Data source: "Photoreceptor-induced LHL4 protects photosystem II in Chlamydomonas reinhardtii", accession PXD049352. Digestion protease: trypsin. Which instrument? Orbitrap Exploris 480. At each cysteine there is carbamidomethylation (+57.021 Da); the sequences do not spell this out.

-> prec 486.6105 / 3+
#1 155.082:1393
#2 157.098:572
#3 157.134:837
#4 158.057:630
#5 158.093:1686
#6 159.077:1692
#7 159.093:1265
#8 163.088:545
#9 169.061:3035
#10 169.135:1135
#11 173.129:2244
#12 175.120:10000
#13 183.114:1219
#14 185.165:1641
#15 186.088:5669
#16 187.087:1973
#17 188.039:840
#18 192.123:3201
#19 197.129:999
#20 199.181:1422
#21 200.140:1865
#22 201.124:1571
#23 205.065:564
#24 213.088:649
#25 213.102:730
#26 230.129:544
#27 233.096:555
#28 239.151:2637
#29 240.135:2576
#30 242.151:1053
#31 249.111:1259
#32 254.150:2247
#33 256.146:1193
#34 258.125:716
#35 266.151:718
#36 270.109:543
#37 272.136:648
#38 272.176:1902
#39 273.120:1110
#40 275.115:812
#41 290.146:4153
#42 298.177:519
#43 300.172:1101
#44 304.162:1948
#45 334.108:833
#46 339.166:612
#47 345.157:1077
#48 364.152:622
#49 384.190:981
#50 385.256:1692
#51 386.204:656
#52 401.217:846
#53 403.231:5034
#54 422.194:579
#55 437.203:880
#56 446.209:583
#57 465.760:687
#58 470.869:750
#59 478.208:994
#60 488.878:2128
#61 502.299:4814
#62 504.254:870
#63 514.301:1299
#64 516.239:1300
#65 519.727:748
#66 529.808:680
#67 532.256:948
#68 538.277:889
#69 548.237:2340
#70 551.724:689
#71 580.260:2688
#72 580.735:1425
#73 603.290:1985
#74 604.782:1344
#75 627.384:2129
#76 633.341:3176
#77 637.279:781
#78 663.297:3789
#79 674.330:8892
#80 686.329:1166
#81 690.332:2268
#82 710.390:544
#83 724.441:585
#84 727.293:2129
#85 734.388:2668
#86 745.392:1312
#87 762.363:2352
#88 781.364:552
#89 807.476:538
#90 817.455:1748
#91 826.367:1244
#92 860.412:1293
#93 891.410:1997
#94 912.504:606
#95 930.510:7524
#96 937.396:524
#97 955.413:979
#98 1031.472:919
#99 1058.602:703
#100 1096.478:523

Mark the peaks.
y1 +R: 175.120
y2 +D: 290.146
y3 +L: 403.231
y4 +V: 502.299
y5 +M: 633.341
y6 +T: 734.388
y8 +PV: 930.510
y8(2+): 465.760
y9 +K: 1058.602
y9(2+): 529.808
b2 +AS: 159.077
b7: 724.441
y1-17: 158.093
y2-18: 272.136
y2-17: 273.120
y3-17: 386.204
y8-18: 912.504
b3-18: 254.150
b5-17(2+): 256.146
b8-18: 807.476
int PVT: 298.177

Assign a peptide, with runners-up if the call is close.
ASIQKPVTMVLDR
Confidence: 0.99

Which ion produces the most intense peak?
m/z 175.120 is identified as y1, representing the last residue (R), charge 1+.

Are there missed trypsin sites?
Missed cleavages: none.

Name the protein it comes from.
Plasma membrane ATPase (PMA2, Q93Z22), residues 1010 to 1022.